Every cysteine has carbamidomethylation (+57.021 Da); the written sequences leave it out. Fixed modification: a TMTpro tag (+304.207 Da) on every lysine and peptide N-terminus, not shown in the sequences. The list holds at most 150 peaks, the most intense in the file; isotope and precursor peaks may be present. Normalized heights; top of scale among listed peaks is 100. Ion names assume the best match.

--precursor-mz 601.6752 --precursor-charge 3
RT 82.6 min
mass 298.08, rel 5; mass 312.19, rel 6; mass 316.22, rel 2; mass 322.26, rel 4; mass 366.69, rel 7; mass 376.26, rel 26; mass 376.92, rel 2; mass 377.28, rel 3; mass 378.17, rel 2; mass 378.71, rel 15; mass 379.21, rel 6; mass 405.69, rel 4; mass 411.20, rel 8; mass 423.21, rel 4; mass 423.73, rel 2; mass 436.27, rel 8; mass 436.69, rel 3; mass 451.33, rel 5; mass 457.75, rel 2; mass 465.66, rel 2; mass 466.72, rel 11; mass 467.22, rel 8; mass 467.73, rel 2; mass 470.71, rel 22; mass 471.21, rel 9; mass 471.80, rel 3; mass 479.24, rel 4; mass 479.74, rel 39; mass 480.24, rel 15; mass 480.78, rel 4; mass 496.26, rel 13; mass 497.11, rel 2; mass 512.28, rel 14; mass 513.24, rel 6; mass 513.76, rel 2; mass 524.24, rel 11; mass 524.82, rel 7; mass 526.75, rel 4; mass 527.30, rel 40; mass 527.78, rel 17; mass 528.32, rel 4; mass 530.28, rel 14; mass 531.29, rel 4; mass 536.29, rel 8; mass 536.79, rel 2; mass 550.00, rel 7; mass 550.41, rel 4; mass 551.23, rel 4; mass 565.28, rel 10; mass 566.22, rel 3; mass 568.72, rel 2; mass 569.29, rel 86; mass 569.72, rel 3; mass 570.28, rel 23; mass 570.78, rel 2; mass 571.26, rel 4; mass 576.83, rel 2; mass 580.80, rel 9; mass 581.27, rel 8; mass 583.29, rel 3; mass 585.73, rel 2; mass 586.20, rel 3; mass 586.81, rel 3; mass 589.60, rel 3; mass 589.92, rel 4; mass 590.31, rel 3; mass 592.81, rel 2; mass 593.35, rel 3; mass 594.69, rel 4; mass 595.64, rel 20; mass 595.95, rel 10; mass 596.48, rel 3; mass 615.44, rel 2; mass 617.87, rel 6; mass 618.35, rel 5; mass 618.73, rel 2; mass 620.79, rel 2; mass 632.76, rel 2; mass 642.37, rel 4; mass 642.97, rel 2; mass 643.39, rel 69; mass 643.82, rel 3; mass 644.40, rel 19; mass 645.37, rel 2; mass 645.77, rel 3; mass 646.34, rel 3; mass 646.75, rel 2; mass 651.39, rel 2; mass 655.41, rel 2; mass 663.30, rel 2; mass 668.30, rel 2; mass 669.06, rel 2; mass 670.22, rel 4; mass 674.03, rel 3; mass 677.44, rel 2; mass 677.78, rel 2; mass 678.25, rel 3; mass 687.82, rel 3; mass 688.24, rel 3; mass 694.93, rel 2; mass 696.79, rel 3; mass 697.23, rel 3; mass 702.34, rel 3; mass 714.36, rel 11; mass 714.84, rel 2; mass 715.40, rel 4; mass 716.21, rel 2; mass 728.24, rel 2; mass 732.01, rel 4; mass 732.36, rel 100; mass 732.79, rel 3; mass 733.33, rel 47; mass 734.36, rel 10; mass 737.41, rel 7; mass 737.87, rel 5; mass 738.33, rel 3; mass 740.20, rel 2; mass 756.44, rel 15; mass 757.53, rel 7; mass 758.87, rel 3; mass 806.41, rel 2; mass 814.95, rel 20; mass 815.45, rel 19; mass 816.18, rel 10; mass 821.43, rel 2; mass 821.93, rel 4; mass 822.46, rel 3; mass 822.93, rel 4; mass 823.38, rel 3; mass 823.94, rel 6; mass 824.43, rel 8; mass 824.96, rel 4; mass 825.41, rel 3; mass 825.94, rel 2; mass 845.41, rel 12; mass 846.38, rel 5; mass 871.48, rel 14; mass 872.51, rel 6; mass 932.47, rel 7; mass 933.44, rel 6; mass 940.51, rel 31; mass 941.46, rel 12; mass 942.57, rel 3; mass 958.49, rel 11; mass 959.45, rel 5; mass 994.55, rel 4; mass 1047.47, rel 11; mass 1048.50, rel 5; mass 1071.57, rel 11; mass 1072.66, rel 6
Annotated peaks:
* 312.19 = y2
* 411.20 = y3
* 512.28 = y4
* 569.29 = y5
* 732.36 = y6
* 845.41 = y7
* 932.47 = y8
* 466.72 = y8++
* 1047.47 = y9
* 524.24 = y9++
* 580.80 = y10++
* 376.26 = b1
* 530.28 = b3
* 643.39 = b4
* 756.44 = b5
* 871.48 = b6
* 958.49 = b7
* 479.74 = b7++
* 1071.57 = b8
* 814.95 = b13++
* 940.51 = b7-H2O
* 527.30 = b8-H2O++
* 470.71 = b7-H2O++ or y13-H2O+++
* 714.36 = y13++ or y6-H2O
* 595.64 = p-H2O+++
* 513.24 = y4 13C
* 531.29 = b3 13C
* 757.53 = b5 13C
* 846.38 = y7 13C
* 872.51 = b6 13C
* 941.46 = b7-H2O 13C
* 959.45 = b7 13C
* 1048.50 = y9 13C
* 1072.66 = b8 13C
Possible sequences:
1) APGLLDSLYGTVHR | almost certain, 99%
Precursor error: +1.5 ppm
Backbone bonds with an ion: 12 of 13
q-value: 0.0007
Observed mass: 1802.004 Da
Residues the ladder does not order: P2-G3

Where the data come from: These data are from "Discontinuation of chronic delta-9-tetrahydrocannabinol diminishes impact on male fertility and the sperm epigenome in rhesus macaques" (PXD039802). Sample species: Macaca mulatta. Seminal fluid proteins digested on S-Trap micro with trypsin, labelled with TMTpro 18-plex in two plexes with pooled references; 2D reversed-phase fractionation (20 fractions), 140-min LC, Orbitrap Fusion SPS-MS3. Sample conditions: run type: fraction series; material: seminal fluid; mixed conditions: pre-THC, moderate THC, heavy THC and post-discontinuation samples plus pooled reference. Enzyme used for proteolysis: trypsin. The mass spectrometer was Orbitrap Fusion. Fragment tolerance: 0.5 m/z.